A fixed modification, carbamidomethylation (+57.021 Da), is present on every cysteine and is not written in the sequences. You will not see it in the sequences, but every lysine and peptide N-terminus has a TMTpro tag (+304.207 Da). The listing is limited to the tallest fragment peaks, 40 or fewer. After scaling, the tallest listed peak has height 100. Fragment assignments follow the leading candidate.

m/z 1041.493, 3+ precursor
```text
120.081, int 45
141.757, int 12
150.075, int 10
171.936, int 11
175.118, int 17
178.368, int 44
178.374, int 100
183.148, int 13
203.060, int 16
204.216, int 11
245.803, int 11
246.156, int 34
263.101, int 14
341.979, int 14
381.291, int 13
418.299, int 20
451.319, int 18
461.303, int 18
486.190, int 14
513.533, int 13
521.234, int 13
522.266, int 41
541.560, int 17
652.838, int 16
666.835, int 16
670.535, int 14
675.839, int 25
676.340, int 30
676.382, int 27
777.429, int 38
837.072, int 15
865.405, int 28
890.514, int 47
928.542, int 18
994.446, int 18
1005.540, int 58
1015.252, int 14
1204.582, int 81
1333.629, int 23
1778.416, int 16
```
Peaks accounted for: 175.12 y1; 246.16 y2; 522.27 y4; 865.41 y7; 994.45 y8; 1204.58 y10; 1333.63 y11; 418.30 b1; 676.38 b3; 777.43 b4; 890.51 b5; 1005.54 b6; 263.10 DF internal; 120.08 imm(F)
ID: LEETLDFS[Phospho]EVELEPIEVEDFEAR
P(correct): 99%
Chemical formula: C129[13C]7H210N27[15N]2O52P
Calculated mass: 3121.4593 Da
Bond coverage: 12 of 22
Neutral mass: 3121.457 Da

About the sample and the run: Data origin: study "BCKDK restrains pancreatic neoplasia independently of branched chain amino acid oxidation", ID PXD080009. Derived from Mus musculus. Experimental condition: material: pancreas tissue; extract: phosphopeptide enrichment (Fe-NTA). Cleaved with trypsin. Instrument and fragmentation method: Orbitrap Fusion Lumos, HCD.